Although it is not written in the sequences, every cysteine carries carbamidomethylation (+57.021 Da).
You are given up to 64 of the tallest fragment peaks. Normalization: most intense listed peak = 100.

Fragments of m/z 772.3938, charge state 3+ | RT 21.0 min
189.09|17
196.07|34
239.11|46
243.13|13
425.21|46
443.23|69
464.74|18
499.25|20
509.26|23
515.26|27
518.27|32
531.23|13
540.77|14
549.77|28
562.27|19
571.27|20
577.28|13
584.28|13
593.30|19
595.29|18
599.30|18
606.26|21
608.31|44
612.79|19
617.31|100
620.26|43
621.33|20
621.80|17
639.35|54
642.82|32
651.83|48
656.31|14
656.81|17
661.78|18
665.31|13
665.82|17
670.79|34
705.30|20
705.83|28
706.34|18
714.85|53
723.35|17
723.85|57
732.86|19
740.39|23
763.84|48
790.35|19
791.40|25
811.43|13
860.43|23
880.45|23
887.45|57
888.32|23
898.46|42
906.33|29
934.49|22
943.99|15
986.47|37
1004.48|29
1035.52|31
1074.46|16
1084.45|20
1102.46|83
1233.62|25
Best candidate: AAIQEGSVLASSTATPEAAPGATSK (prob. 60%); alternatively TAAFQQDLEAKYHAVISEHR picked at isotope +1 (prob. 10%)
Labelled peaks for the first candidate:
464.74  y10++
515.26  y11++
714.85  y16-H2O++
723.85  y16++

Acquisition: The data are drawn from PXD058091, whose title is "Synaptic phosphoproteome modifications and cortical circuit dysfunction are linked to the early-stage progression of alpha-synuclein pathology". This sample is of Mus musculus origin. Sample details: strain: C57; material: sensorimotor cortex homogenate; treatment: alpha-synuclein preformed fibrils; time: 3 months post-injection; extract: phosphopeptide enrichment (PolyMAC). The proteins had been digested by trypsin. Mass spectrometer: Orbitrap Fusion Lumos. Fragmentation method: HCD.